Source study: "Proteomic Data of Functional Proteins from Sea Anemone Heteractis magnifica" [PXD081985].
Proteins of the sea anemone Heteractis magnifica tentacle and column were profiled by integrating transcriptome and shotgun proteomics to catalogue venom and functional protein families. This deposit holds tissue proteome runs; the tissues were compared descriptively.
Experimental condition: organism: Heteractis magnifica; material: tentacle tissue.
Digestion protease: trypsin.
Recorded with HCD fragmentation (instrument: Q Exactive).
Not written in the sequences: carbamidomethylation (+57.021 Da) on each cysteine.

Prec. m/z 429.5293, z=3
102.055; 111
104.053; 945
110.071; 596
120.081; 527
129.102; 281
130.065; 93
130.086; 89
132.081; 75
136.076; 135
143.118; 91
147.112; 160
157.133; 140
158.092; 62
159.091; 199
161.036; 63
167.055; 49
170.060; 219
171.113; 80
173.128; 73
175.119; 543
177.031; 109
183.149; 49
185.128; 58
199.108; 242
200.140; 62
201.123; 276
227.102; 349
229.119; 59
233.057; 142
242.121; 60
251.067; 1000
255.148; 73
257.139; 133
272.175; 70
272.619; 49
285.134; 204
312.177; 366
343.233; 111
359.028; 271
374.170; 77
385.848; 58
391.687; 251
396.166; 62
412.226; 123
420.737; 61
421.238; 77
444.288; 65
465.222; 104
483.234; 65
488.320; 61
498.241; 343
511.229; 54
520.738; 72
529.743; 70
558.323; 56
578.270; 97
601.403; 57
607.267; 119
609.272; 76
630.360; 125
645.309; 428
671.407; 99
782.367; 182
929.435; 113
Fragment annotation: nothing assigned
Call: unknown
Precursor neutral mass: 1285.566 Da